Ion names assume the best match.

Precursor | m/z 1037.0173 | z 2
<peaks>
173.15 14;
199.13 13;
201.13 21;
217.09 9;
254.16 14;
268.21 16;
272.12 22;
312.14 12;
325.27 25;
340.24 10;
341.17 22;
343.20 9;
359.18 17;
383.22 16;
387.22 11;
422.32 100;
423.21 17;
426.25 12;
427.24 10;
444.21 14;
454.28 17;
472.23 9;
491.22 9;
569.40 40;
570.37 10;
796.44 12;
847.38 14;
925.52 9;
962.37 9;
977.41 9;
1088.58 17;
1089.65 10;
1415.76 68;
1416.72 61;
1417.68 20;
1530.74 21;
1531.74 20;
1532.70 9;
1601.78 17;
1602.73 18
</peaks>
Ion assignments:
* 254.16 = b3-H2O+
* 268.21 = y2+
* 272.12 = b3+
* 325.27 = y3+
* 341.17 = b4-H2O+
* 359.18 = b4+
* 422.32 = y4+
* 423.21 = y4+ 13C
* 444.21 = a5+
* 454.28 = b5-H2O+
* 472.23 = b5+
* 569.40 = y5+
* 570.37 = y5+ 13C
* 796.44 = y7+
* 925.52 = y8+
* 1088.58 = y9+
* 1089.65 = y9+ 13C
* 1415.76 = y12+
* 1416.72 = y12+ 13C
* 1530.74 = y13+
* 1531.74 = y13+ 13C
* 1601.78 = y14+
* 1602.73 = y14+ 13C
Candidates:
1) AAESLADPTEYENLFPGLK(+8) [confident, 99%]
Modified residues: a heavy SILAC label on K19; Monoisotopic mass: 2072.0194 Da; Species: Homo sapiens; Order not shown by the fragments: A1-E3, P8-E10, N13-L14, L18-K19

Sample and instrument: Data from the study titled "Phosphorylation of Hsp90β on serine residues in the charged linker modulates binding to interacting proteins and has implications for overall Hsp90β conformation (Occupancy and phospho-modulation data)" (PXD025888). The sample under study is from Homo sapiens. The mass spectrometer was Orbitrap Fusion. Fragment m/z values are accurate only to about 0.5.